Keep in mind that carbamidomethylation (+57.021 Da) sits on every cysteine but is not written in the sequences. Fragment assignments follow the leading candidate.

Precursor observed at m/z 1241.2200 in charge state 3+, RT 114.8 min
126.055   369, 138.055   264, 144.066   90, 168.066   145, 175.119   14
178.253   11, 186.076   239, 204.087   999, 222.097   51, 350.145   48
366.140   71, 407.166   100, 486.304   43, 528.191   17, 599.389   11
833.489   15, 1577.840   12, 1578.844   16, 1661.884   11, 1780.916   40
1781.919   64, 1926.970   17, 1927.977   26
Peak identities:
- y1 +R, 175.119
- y4 +PTL, 486.304
- y5 +L, 599.389
- y7 +SF, 833.489
- HexNAc fragment, 138.055
- HexNAc fragment, 144.066
- HexNAc-2H2O, 168.066
- HexNAc-H2O, 186.076
- HexNAc, 204.087
- HexHexNAc, 366.140
- Hex2HexNAc, 528.191
- Y0, 1577.840
- Y1, 1780.916
- Y1+Fuc, 1926.970
- Y0 13C, 1578.844
- Y1 13C, 1781.919
- Y1+Fuc 13C, 1927.977
ID: MIENGSLSFLPTLR with an N-glycan of about 2143 Da, composition not settled, taking the precursor as the M+1 isotope peak
Confidence in the match: probable, 90%
Also possible: -

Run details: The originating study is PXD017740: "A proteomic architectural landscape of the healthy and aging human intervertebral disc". The sample derives from Homo sapiens. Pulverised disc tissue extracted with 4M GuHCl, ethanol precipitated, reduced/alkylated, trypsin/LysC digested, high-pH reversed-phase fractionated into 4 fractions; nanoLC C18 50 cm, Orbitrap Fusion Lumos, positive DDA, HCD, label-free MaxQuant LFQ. The sample: material: intervertebral disc; extract: 4M guanidine hydrochloride extract, tryptic peptides; fraction: high pH reversed-phase fraction 2. Digest: trypsin. MS/MS on Orbitrap Fusion Lumos, fragmentation by HCD.